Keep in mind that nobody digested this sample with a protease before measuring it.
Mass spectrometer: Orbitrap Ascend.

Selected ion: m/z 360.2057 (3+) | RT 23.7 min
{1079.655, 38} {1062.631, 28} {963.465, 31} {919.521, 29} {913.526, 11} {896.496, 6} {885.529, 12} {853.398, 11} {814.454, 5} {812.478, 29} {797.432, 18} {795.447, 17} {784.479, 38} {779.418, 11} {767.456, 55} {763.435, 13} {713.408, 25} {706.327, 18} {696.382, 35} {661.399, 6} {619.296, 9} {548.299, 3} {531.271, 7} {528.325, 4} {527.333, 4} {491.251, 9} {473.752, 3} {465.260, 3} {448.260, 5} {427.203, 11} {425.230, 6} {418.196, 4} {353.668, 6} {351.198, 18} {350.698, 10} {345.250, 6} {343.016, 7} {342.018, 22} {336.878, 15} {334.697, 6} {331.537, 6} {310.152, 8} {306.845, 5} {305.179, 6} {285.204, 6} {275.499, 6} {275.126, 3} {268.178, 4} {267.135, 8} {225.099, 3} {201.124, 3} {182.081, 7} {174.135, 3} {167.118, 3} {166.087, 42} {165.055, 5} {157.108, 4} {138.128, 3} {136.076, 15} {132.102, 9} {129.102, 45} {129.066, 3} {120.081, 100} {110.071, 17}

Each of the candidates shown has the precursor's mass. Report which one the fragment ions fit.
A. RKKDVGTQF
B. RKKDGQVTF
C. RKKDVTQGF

B.

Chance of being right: 0.99
Assigned peaks: 120.081 immonium F, 166.087 y1, 267.135 y2, 268.178 b2-NH3, 285.204 b2, 448.260 b8-H2O 2+, 528.325 b4, 696.382 b6-NH3, 713.408 b6, 784.479 a7, 795.447 b7-NH3, 812.478 b7, 885.529 a8, 896.496 b8-NH3, 913.526 b8